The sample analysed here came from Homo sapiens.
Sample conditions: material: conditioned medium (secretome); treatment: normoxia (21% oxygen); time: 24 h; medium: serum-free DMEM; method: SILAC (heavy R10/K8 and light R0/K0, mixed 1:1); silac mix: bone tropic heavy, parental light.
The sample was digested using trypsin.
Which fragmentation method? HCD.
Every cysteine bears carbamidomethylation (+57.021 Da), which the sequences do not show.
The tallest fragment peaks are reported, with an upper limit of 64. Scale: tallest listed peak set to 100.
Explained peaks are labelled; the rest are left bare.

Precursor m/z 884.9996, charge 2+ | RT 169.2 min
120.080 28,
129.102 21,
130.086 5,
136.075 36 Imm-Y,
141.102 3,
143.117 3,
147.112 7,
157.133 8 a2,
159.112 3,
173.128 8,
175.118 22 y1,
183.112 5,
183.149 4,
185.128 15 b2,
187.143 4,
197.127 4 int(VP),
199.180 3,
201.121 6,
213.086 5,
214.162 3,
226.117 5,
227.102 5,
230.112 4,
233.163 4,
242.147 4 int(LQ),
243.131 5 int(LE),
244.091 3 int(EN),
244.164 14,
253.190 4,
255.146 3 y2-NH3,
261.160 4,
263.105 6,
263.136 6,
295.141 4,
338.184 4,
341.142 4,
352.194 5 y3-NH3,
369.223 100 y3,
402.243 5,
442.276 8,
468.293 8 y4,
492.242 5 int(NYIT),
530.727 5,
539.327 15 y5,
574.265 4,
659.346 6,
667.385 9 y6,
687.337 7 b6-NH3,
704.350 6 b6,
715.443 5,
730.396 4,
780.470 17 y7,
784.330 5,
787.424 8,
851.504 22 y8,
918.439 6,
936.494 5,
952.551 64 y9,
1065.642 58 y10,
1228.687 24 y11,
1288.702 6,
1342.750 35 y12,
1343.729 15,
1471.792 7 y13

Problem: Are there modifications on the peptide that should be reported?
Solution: Modifications to report: none.

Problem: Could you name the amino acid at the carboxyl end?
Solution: That is arginine (R).

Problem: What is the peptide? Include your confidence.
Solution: LALENYITALQAVPPR [high]

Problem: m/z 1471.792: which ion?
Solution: Assignment for m/z 1471.792: y13, i.e. the last 13 residues (ENYITALQAVPPR), charge 1+.